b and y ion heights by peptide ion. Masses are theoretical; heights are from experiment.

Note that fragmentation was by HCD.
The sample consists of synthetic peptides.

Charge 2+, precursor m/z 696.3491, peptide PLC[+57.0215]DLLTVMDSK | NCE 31
pk 147.11 21 y1
pk 211.14 87 b2
pk 234.14 73 y2
pk 349.17 29 y3
pk 371.17 35 b3
pk 397.21 1 y7^2
pk 480.21 59 y4
pk 486.20 50 b4
pk 579.28 46 y5
pk 591.28 4 y10^2
pk 599.29 20 b5
pk 680.33 64 y6
pk 712.37 15 b6
pk 793.41 50 y7
pk 813.42 10 b7
pk 906.50 25 y8
pk 912.49 4 b8
pk 1021.52 33 y9
pk 1158.55 3 b10
pk 1181.55 100 y10
pk 1294.64 26 y11

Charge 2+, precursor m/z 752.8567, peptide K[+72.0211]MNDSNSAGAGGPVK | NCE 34
pk 147.11 10 y1
pk 246.18 2 y2
pk 332.16 29 b2
pk 343.23 15 y3
pk 400.26 19 y4
pk 446.21 18 b3
pk 457.28 38 y5
pk 528.31 15 y6
pk 561.23 10 b4
pk 585.34 41 y7
pk 648.27 2 b5
pk 656.37 26 y8
pk 743.40 32 y9
pk 762.31 2 b6
pk 849.34 1 b7
pk 857.45 25 y10
pk 944.48 45 y11
pk 977.40 1 b9
pk 1048.44 1 b10
pk 1059.51 34 y12
pk 1173.55 100 y13
pk 1304.59 30 y14

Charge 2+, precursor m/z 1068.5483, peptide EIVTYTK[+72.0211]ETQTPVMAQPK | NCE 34
pk 147.11 54 y1
pk 243.13 100 b2
pk 244.17 90 y2
pk 342.20 41 b3
pk 443.25 28 b4
pk 443.26 28 y4
pk 574.30 53 y5
pk 770.42 89 y7
pk 1100.58 48 y10

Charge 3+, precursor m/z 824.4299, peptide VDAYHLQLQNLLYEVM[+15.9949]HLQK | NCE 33
pk 147.11 100 y1
pk 215.10 64 b2
pk 275.17 11 y2
pk 470.75 13 b8^2
pk 525.31 17 y4
pk 534.78 12 b9^2
pk 591.80 12 b10^2
pk 648.34 16 b11^2
pk 699.35 14 b6
pk 702.37 11 y11^2
pk 771.42 12 y6
pk 827.40 33 b7
pk 900.46 10 y7
pk 900.47 10 b15^2
pk 1063.52 44 y8
pk 1068.55 16 b9
pk 1176.61 18 y9
pk 1182.59 39 b10
pk 1295.67 19 b11

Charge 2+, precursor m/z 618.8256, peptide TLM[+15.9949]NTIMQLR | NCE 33
pk 175.12 100 y1
pk 215.14 26 b2
pk 288.20 3 y2
pk 416.26 2 y3
pk 438.24 9 y7^2
pk 568.30 8 y9^2
pk 761.43 8 y6
pk 875.48 16 y7

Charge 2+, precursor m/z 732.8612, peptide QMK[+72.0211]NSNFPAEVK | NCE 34
pk 147.11 100 y1
pk 246.18 38 y2
pk 260.11 11 b2
pk 446.26 7 y4
pk 460.22 16 b3
pk 543.31 96 y5
pk 690.38 32 y6
pk 804.43 19 y7
pk 891.46 24 y8
pk 1005.50 42 y9
pk 1205.62 16 y10

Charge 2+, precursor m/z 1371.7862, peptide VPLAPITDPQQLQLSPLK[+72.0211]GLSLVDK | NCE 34
pk 147.11 11 y1
pk 197.13 44 b2
pk 262.14 32 y2
pk 310.21 45 b3
pk 361.21 24 y3
pk 381.25 98 b4
pk 474.29 23 y4
pk 478.30 18 b5
pk 561.32 49 y5
pk 591.39 21 b6
pk 674.41 18 y6
pk 692.43 6 b7
pk 731.43 66 y7
pk 807.46 45 b8
pk 931.55 36 y8
pk 968.56 9 y17^2
pk 1006.57 3 b18^2
pk 1032.57 6 b10
pk 1044.63 5 y9
pk 1091.63 3 b20^2
pk 1141.68 100 y10
pk 1160.63 8 b11
pk 1181.67 3 y21^2
pk 1228.71 62 y11
pk 1273.72 8 b12
pk 1273.73 8 y23^2
pk 1341.80 25 y12
pk 1401.77 3 b13
pk 1469.86 23 y13
pk 1514.86 3 b14
pk 1582.94 17 y14
pk 1711.00 4 y15
pk 1936.11 27 y17

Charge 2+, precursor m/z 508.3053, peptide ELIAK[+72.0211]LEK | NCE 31
pk 147.11 33 y1
pk 243.13 38 b2
pk 276.16 16 y2
pk 295.18 1 y4^2
pk 330.70 3 y5^2
pk 370.73 1 b6^2
pk 387.24 27 y6^2
pk 389.24 24 y3
pk 427.26 4 b4
pk 443.78 4 y7^2
pk 589.36 69 y4
pk 627.37 5 b5
pk 660.39 92 y5
pk 740.46 1 b6
pk 773.48 100 y6
pk 886.56 3 y7

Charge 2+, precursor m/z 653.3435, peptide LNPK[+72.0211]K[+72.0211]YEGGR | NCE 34
pk 175.12 3 y1
pk 228.13 13 b2
pk 232.14 1 y2
pk 289.16 12 y3
pk 325.19 1 b3
pk 391.20 1 y6^2
pk 418.20 8 y4
pk 491.25 6 y7^2
pk 525.30 1 b4
pk 539.78 100 y8^2
pk 581.27 24 y5
pk 596.80 1 y9^2
pk 725.42 1 b5
pk 781.38 41 y6
pk 981.50 20 y7
pk 1078.55 86 y8
pk 1192.60 1 y9

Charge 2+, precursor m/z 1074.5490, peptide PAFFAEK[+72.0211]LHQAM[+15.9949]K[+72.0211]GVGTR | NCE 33
pk 169.10 65 b2
pk 175.12 62 y1
pk 316.17 100 b3
pk 333.19 47 y3
pk 432.26 12 y4
pk 463.23 41 b4
pk 489.28 51 y5
pk 534.27 38 b5
pk 586.80 9 y10^2
pk 663.31 42 b6
pk 689.39 30 y6
pk 807.92 13 y13^2
pk 836.43 18 y7
pk 863.43 70 b7
pk 907.47 29 y8
pk 908.46 8 b15^2
pk 916.97 13 y15^2
pk 976.51 36 b8
pk 990.50 10 y16^2
pk 1035.53 51 y9
pk 1113.57 39 b9
pk 1172.58 98 y10
pk 1241.63 32 b10
pk 1285.67 48 y11
pk 1312.67 22 b11
pk 1485.78 23 y12
pk 1614.83 27 y13
pk 1685.86 22 y14

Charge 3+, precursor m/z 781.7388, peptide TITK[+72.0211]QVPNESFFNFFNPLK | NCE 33
pk 147.11 21 y1
pk 215.14 26 b2
pk 260.20 12 y2
pk 316.19 5 b3
pk 322.68 1 b5^2
pk 357.25 100 y3
pk 372.22 1 b6^2
pk 471.29 40 y4
pk 477.77 1 b8^2
pk 513.77 2 y8^2
pk 516.30 12 b4
pk 542.29 4 b9^2
pk 618.36 39 y5
pk 644.36 32 b5
pk 743.43 60 b6
pk 765.43 47 y6
pk 800.89 5 y13^2
pk 840.48 2 b7
pk 863.43 3 b14^2
pk 879.47 70 y7
pk 954.53 5 b8
pk 1026.54 75 y8
pk 1083.57 3 b9
pk 1170.60 4 b10
pk 1173.61 33 y9
pk 1260.64 23 y10
pk 1317.67 3 b11
pk 1389.68 9 y11
pk 1503.73 7 y12
pk 1600.78 9 y13